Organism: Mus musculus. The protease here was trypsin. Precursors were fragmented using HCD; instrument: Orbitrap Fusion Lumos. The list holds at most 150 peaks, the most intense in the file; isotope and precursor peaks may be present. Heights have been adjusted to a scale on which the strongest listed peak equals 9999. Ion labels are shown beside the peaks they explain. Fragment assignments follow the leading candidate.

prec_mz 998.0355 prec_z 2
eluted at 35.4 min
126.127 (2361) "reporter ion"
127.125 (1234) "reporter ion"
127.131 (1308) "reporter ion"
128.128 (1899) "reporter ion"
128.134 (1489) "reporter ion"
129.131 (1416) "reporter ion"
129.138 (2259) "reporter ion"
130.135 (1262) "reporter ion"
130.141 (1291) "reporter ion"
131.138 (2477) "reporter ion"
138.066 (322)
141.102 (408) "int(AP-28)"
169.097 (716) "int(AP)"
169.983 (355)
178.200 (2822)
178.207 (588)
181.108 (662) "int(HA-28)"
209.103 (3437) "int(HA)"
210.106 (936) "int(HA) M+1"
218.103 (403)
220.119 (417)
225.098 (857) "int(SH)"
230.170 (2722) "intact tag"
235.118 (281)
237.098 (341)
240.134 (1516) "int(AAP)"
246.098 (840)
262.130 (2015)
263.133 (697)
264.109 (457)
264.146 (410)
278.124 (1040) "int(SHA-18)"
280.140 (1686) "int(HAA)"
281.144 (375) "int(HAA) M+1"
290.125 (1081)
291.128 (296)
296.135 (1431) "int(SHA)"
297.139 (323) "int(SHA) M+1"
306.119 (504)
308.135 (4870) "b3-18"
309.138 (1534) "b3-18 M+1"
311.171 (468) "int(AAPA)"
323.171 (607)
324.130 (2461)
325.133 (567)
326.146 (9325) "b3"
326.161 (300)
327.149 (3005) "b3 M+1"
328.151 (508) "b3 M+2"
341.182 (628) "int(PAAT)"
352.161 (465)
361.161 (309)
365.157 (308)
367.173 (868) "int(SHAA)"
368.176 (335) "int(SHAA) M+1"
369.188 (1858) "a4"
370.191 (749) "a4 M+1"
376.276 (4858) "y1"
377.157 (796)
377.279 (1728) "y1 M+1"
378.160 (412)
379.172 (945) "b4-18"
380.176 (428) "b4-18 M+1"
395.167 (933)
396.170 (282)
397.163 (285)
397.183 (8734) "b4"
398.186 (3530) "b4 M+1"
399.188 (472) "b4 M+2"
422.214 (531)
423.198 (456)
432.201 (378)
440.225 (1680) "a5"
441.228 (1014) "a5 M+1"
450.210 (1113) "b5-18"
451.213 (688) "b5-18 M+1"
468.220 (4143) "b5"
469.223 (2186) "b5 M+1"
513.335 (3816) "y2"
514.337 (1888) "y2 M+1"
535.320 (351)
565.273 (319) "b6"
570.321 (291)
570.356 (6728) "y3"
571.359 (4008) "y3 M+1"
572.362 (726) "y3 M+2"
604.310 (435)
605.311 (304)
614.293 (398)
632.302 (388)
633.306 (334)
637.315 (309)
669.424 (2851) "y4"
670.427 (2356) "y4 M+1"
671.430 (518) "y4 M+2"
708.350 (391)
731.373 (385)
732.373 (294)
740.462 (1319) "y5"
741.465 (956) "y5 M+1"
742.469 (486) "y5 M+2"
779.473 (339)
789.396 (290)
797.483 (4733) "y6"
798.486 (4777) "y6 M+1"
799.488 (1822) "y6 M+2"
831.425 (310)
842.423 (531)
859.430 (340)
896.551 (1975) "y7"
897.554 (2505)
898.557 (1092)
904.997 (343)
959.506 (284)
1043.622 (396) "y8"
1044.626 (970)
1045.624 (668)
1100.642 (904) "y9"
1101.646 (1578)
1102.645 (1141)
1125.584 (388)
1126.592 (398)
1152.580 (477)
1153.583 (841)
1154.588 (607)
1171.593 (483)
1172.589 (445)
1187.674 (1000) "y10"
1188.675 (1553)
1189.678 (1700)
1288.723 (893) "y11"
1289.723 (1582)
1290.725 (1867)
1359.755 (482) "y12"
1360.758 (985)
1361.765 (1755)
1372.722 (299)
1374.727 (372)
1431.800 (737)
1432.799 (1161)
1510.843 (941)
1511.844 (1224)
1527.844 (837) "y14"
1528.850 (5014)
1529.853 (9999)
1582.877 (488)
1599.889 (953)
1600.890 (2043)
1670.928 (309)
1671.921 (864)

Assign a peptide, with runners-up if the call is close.
TSHAAPAATSGFVGAVGHK(tmt) [99%]

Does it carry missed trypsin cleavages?
None present.